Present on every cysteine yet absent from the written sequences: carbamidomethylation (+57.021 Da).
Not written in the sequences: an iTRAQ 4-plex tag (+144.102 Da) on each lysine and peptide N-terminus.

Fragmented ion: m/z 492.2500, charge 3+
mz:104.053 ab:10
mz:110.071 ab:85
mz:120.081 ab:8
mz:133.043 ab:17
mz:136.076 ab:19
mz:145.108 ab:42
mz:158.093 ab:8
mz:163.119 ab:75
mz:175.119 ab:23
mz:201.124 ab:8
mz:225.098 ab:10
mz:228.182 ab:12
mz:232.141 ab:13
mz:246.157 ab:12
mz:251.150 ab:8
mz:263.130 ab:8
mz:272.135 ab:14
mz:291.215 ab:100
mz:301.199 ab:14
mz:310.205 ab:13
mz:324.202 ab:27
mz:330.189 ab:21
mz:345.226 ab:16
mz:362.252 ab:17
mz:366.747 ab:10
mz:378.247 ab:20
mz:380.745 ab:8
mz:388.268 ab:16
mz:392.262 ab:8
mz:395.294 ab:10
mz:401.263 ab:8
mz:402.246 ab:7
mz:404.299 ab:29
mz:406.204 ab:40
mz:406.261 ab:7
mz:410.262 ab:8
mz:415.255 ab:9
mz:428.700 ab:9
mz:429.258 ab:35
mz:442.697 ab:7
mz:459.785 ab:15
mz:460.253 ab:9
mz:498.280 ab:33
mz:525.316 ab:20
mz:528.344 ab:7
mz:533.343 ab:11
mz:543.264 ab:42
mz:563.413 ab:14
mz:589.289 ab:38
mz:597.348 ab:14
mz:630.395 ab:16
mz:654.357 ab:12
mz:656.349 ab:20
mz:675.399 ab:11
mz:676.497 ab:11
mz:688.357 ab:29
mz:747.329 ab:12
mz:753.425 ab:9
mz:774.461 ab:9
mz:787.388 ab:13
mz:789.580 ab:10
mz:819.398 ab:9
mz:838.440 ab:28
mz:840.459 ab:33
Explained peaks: 175.119 = y1 +R; 406.204 = y4 +SGS; 543.264 = y5 +H; 272.135 = y5++; 656.349 = y6 +I; 787.388 = y7 +M; 330.189 = b2 +GQ; 429.258 = b3 +V; 589.289 = b4 +C; 688.357 = b5 +V; 819.398 = b6 +M; 158.093 = y1-NH3; 263.130 = y5-H2O++; 401.263 = a3; 104.053 = Imm-M; 110.071 = Imm-H; 133.043 = Imm-C(cam); 145.108 = whole tag
Peptide matches: {"GQVCVMIHSGSR": "99%"}
Molecular formula: C57[13C]3H103N20[15N]O18S2
Mass error: -1.4 ppm
Share of listed intensity explained: 37%
Backbone bonds with an ion: 8 of 11
Stretches of unproven order: G1-Q2, S9-S11

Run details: The analysed material came from Mus musculus. Sample conditions: material: sperm; itraq mix: Cmtm4 knockout and wild type. The digest was prepared with trypsin. Instrument for these spectra: Q Exactive.